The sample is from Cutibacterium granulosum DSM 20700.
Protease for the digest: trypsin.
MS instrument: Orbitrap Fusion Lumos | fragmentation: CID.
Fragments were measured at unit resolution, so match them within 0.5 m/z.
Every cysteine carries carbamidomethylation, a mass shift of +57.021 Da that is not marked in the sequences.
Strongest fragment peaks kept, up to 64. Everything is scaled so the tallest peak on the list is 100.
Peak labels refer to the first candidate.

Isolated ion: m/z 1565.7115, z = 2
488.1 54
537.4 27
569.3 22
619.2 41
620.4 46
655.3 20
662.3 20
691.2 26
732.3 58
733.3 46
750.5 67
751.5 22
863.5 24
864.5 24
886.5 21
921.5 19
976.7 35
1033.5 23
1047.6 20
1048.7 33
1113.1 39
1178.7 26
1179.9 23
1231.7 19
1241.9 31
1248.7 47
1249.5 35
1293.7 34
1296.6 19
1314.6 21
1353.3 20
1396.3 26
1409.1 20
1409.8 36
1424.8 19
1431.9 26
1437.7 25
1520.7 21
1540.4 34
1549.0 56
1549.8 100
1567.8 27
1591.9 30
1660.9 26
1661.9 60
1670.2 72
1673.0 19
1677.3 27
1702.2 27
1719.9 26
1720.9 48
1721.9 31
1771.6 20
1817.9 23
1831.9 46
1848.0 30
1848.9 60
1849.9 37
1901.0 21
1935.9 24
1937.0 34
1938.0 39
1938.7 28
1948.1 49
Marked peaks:
  750.5 y7
  863.5 y8 +I
  976.7 y9 +L
  1047.6 y10 +A
  1178.7 y11 +M
  1293.7 y12 +D
  1719.9 y15 +ECH
  1848.0 y16 +Q
  662.3 y6-NH3
  732.3 b7-NH3
  1935.9 b17-NH3
  751.5 y7 isotope
  1179.9 y11 isotope
  1937.0 b17-NH3 isotope
Shortlist:
1. QTGFAMLCSSTVQECHDMALIAQTATMK | high
Mods: only the fixed ones; Elemental formula: C129H212N36O44S5; Mass error: +0.7 ppm; Intensity explained: 21%; Backbone bonds with an ion: 8 of 27; From protein: Pyruvate-flavodoxin oxidoreductase (L860_08700, A0A9X5R0A4); Location: 135-162; Observed mass: 3129.408 Da; Order taken from the database: Q1-V12, E14-H16, A22-K28